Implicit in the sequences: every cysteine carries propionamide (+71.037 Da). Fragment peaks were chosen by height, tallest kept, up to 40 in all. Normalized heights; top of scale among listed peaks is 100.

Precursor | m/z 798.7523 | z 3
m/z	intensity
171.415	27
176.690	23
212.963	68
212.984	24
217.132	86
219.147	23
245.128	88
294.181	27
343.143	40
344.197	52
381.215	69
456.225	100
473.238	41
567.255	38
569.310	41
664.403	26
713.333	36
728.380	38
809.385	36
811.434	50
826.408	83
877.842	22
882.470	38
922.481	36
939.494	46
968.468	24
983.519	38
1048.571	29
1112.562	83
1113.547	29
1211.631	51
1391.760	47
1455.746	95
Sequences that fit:
* LEQPMNLIPFVETAM[Oxidation]GLLSFK: 99%
Calculated monoisotopic mass: 2393.2375 Da
Error: -1.0 ppm
Intensity explained: 80%
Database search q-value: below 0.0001
Stretches of unproven order: L1-N6, P9-F10, G16-L18, F20-K21
Marked peaks:
217.132,int. PF-28
245.128,int. PF
294.181,y2
343.143,int. PMN
344.197,int. PFV
381.215,y3
456.225,int. PMNL
473.238,int. PFVE
569.310,int. PMNLI
664.403,y6
713.333,b6
728.380,y13^2
809.385,b7-17
811.434,y7
826.408,b7
882.470,y8
939.494,b8
983.519,y9
1048.571,y10-64
1112.562,y10
1211.631,y11
1391.760,y13-64
1455.746,y13

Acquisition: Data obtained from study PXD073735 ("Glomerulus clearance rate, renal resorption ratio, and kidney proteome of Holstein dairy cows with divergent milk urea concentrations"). Sampled organism(s): Bos taurus. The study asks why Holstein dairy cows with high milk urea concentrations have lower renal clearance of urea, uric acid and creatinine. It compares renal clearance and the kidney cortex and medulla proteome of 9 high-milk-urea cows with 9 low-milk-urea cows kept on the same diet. Recorded for this sample: strain: German Holstein; material: kidney cortex and medulla; medium: total mixed ration, 15% crude protein. The digesting enzyme was trypsin. The mass spectrometer used for acquisition was Q Exactive HF.